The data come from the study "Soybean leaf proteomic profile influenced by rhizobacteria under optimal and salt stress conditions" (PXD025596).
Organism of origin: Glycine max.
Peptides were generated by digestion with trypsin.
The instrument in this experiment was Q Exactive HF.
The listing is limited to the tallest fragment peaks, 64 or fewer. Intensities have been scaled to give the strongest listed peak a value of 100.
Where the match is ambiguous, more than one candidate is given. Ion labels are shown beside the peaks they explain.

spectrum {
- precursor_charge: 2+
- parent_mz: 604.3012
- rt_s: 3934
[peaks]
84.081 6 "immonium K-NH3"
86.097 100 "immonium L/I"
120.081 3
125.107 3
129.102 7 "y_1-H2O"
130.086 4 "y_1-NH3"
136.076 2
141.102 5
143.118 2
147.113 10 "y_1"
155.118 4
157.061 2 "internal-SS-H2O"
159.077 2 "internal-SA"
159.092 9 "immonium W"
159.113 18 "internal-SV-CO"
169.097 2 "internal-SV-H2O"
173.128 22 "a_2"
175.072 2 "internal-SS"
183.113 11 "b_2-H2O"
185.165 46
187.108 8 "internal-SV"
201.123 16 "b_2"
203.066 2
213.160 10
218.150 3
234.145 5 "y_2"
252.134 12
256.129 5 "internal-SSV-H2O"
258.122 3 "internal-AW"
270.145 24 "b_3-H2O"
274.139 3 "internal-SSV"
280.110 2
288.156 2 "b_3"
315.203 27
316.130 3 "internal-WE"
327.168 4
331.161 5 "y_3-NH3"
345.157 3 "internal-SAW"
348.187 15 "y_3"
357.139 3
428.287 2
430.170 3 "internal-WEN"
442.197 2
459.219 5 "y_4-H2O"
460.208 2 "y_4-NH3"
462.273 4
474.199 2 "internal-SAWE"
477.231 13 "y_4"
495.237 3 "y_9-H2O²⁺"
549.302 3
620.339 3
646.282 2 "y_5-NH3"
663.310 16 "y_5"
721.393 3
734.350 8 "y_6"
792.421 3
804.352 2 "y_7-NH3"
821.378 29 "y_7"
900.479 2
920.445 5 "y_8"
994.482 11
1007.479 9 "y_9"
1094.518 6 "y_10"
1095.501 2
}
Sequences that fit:
1. LSSVSAWENSK (prob. 0.99)
PTMs: none
Elemental formula: C52H82N14O19
Calculated mass: 1206.5881 Da
Mass error: -0.2 ppm
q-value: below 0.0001
Stretches of unproven order: none
Apparently also in the isolation window: VISDATASFPAK [z=2] - 213.160 b_2 | 218.150 y_2 | 315.203 y_3 | 462.273 y_4 | 549.302 y_5 | 620.339 y_6 | 792.421 y_8 | 994.482 y_10